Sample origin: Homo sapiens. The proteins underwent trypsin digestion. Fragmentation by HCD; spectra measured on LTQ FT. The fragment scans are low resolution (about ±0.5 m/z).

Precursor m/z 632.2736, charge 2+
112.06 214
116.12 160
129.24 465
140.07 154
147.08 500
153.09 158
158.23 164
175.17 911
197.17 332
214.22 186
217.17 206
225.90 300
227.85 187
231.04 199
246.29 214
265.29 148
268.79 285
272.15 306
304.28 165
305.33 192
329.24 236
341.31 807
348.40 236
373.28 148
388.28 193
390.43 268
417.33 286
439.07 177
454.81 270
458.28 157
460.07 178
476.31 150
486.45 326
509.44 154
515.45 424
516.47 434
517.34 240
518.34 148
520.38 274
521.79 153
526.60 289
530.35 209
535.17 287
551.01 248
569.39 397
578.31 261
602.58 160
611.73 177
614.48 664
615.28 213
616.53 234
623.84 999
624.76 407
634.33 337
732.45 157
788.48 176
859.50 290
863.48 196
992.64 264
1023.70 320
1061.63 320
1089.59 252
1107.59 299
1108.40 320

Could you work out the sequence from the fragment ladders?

From precursor m/z 632.2736 and charge 2+, the neutral mass comes to 1262.533 Da.

y-ion series, C-terminus onward, starting at 19.018 (water plus a proton):
y1 175.17: +156.15 = R
y2 304.28: +129.11 = E
y4 476.31: +172.03 = maybe A + T, or D + G; order not shown
y ion 863.48: +387.17 = a gap of unknown composition
y ion 992.64: +129.16 = E
y ion 1107.59: +114.95 = D
Beyond the last y ion, up to the whole peptide (MH+): 155.95 = R

b ladder as read from the N-terminus, with a proton (1.007) as the base:
b2 272.15: +271.14 = maybe D + R; order not shown
b4 530.35: +258.20 = a gap consistent with E + E
b6 788.48: +258.13 = a gap consistent with E + E
b7 859.50: +71.02 = A
b9 1089.59: +230.09 = maybe D + D, or E + T, or M + V; order not shown
Step from the final b ion to the whole peptide (MH+ - H2O): 155.94 = R

Joining the ladders at b 530.35 and y 863.48: 129.28 = E
Joining the ladders at b 859.50 and y 304.28: 100.77 = T

Reading, N- to C-terminus: RDEE[258.13 Da]ATER (unresolved stretches are given as masses).

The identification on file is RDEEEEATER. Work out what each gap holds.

EE accounts for the 258.13 gap (calc. 258.085).
Calculated mass 1262.537 Da; observed 1262.533 Da.

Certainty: high, 99%
Annotated peaks: 175.17 (y1); 129.24 (a1); 272.15 (b2); 1107.59 (y9); 859.50 (b7); 992.64 (y8); 1089.59 (b9); 530.35 (b4); 863.48 (y7); 388.28 (y3-17); 788.48 (b6); 304.28 (y2); 158.23 (y1-17); 458.28 (y4-18); 476.31 (y4); 373.28 (a3)